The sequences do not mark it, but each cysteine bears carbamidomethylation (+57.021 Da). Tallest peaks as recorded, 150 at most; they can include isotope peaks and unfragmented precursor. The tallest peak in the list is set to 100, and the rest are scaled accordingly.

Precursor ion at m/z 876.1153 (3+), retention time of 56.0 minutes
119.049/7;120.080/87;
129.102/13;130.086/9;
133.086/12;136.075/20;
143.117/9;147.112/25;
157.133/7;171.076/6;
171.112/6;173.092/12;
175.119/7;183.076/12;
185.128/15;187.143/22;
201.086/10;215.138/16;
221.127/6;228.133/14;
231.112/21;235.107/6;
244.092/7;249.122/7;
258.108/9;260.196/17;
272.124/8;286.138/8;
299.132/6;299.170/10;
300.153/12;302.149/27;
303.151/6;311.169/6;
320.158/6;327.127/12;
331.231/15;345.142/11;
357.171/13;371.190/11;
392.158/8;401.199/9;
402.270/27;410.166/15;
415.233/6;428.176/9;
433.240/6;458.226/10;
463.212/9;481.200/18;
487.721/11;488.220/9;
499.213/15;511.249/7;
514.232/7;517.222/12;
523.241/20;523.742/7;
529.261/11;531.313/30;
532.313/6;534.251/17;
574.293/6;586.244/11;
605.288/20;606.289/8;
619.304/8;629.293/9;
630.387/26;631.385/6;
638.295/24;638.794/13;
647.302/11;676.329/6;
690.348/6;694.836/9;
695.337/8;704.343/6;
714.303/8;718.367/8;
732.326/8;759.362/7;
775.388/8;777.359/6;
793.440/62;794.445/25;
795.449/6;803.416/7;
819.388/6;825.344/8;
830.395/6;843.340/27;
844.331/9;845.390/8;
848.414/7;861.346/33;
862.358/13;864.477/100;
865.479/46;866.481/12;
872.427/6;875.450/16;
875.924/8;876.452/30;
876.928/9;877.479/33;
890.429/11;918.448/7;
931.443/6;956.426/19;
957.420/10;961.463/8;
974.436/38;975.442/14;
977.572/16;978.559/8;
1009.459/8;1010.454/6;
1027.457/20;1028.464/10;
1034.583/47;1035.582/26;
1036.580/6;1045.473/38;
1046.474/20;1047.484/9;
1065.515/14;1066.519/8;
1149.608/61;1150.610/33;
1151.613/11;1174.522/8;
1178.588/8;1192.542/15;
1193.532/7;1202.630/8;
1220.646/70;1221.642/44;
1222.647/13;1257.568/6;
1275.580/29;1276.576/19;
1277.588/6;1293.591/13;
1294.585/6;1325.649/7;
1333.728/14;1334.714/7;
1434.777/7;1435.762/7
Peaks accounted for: y(1) +K = 147.112, y(2) +I = 260.196, y(3) +A = 331.231, y(4) +A = 402.270, y(5) +E = 531.313, y(6) +V = 630.387, y(7) +Y = 793.440, y(8) +A = 864.477, y(9) +I = 977.572, y(10) +G = 1034.583, y(11) +D = 1149.608, y(12) +A = 1220.646, y(13) +I = 1333.728, y(14) +T = 1434.777, b(2) +EA = 201.086, b(3) +G = 258.108, b(4) +S = 345.142, b(6) +TA = 517.222, b(9) +SQE = 861.346, b(10) +I = 974.436, b(11) +A = 1045.473, b(12) +F = 1192.542, b(13) +T = 1293.591, y(1)-H2O = 129.102, y(1)-NH3 = 130.086, y(12)-H2O = 1202.630, b(2)-H2O = 183.076, b(4)-H2O = 327.127, b(5)-H2O = 428.176, b(6)-H2O = 499.213, b(7)-H2O = 586.244, b(8)-H2O = 714.303, b(9)-H2O = 843.340, b(9)-NH3 = 844.331, b(10)-H2O = 956.426, b(11)-H2O = 1027.457, b(12)-H2O = 1174.522, b(13)-H2O = 1275.580, a(2) = 173.092, int GI-CO = 143.117, int IA-CO = 157.133, int GI = 171.112, int IA = 185.128, int TI-CO = 187.143, int TI = 215.138, int FT-CO = 221.127, int FT-H2O = 231.112, int AY = 235.107, int ADG = 244.092, int FT = 249.122, int EAA = 272.124, int DGI = 286.138, int IAD = 300.153, int AFT-H2O = 302.149, int AFT = 320.158, int QEI = 371.190, int TIAD = 401.199, int IAFT = 433.240, int SQEI = 458.226, imm(F) = 120.080, imm(Y) = 136.075, int AFT-H2O iso1 = 303.151, y(5) iso1 = 532.313, y(6) iso1 = 631.385, y(7) iso1 = 794.445, y(7) iso2 = 795.449, b(9) iso1 = 862.358, y(8) iso1 = 865.479, y(8) iso2 = 866.481, b(10) iso1 = 975.442, b(11)-H2O iso1 = 1028.464, y(10) iso1 = 1035.582, y(10) iso2 = 1036.580, b(11) iso1 = 1046.474, b(11) iso2 = 1047.484, y(11) iso1 = 1150.610, y(11) iso2 = 1151.613, y(12) iso1 = 1221.642, y(12) iso2 = 1222.647, b(13)-H2O iso1 = 1276.576, b(13)-H2O iso2 = 1277.588, b(13) iso1 = 1294.585
Proposed sequence: EAGSTASQEIAFTIADGIAYVEAAIK
Assignment confidence: 99%
Next best: -
Modified residues: none; Molecular formula: C116H184N28O41; Monoisotopic mass: 2625.3174 Da; Bonds covered: 21 of 25; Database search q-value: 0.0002; Neutral mass: 2625.324 Da; Order not shown by the fragments: E1-A2, T5-A6, S7-E9

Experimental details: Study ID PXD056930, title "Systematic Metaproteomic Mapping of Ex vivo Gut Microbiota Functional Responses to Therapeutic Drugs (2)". Peptides were generated by digestion with trypsin. Acquired on Orbitrap Exploris 480 with HCD.